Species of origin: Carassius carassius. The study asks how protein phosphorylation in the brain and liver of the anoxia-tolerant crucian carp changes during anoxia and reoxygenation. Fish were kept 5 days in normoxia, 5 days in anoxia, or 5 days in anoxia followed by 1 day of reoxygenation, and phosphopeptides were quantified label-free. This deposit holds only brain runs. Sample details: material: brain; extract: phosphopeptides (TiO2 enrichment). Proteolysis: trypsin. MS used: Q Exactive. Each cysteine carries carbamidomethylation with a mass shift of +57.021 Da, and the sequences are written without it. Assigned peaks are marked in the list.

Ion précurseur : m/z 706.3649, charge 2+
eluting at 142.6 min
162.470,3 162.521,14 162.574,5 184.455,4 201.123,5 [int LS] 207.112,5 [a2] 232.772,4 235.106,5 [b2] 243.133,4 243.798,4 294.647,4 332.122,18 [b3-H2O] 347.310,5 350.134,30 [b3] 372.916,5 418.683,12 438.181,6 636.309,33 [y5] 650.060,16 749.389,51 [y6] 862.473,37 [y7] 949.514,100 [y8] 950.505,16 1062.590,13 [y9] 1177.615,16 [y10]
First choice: FSDLSLLQDAFR
Posterior probability: 99%
PTMs: none
Monoisotopic mass: 1410.7143 Da
Mass error: +0.6 ppm
Share of listed intensity explained: 76%
Bonds covered: 6 of 11
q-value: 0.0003
Measured neutral mass: 1410.715 Da
Order not shown by the fragments: F1-S2, Q8-R12